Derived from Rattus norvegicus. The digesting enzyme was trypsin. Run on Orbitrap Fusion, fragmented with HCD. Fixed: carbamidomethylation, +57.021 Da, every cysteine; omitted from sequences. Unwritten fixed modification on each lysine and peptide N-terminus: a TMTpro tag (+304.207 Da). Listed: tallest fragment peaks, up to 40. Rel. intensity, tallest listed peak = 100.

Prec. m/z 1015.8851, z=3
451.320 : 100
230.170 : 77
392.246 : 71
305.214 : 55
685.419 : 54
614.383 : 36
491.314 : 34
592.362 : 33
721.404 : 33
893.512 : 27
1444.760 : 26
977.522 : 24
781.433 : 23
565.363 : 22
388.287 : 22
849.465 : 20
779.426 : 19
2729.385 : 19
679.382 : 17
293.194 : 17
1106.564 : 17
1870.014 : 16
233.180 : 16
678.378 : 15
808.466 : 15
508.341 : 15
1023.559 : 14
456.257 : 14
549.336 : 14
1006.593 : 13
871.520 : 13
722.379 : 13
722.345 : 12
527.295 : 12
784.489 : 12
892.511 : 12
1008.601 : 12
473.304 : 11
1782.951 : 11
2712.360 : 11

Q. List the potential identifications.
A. SVTEQGAELSNEERNLLSVAYK (prob. 99%)

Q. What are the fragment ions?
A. 451.320 (y1); 614.383 (y2); 685.419 (y3); 784.489 (y4); 871.520 (y5); 392.246 (b1); 491.314 (b2); 592.362 (b3); 721.404 (b4); 849.465 (b5); 977.522 (b7); 1106.564 (b8); 473.304 (b2-H2O); 305.214 (cleaved tag)

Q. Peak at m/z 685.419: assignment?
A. m/z 685.419, ion y3, the last 3 residues (AYK), charge 1+.

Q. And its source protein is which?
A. 14-3-3 protein zeta/delta (Ywhaz, P63102), residues 28 to 49.

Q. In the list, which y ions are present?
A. y1, y2, y3, y4 and y5.